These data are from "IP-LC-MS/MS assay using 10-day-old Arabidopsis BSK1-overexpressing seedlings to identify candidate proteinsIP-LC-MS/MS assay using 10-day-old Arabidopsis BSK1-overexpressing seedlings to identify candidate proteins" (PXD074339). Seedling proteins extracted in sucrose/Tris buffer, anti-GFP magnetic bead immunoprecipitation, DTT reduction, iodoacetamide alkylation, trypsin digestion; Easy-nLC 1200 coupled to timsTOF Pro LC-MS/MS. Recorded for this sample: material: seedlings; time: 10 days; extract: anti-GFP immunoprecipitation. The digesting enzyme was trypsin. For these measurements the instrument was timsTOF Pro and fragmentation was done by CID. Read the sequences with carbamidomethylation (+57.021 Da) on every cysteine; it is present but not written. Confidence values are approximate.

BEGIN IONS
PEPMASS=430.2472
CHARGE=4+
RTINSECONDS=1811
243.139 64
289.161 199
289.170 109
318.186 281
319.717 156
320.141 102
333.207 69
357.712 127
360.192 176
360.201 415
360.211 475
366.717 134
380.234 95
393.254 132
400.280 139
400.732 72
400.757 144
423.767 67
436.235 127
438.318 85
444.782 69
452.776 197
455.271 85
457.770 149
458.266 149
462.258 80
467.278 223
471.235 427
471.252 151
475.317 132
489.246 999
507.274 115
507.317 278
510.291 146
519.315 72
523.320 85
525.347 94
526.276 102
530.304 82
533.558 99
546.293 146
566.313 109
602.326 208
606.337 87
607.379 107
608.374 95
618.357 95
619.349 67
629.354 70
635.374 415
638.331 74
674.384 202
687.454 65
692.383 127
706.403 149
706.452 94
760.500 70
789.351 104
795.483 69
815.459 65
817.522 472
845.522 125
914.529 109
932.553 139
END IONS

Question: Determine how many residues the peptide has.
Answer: 17 amino acid residues.

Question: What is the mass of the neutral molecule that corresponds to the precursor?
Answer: Neutral mass: 1716.960 Da; formula: (m/z − 1.00728) × 4.

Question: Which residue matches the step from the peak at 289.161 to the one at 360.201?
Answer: A gap of 71.040 fits alanine (A), residue mass 71.037.

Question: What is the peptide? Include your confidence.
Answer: KAVAHQPISIAIEAGGR
Match probability: 0.99

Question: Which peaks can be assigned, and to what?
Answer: 289.16: y3+, 360.20: y4+, 489.25: y5+, 602.33: y6+, 606.34: y12++, 507.32: b5+, 635.37: b6+, 318.19: b6++, 366.72: b7++, 845.52: b8+, 932.55: b9+, 523.32: b10++, 471.24: y5-H2O+, 357.71: b7-H2O++, 914.53: b9-H2O+, 457.77: b9-H2O++, 458.27: b9-NH3++, 706.40: b14-H2O++, 436.24: internal VAHQ

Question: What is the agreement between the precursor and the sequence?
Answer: The error is -2.2 ppm, given a calculated m/z of 430.2482.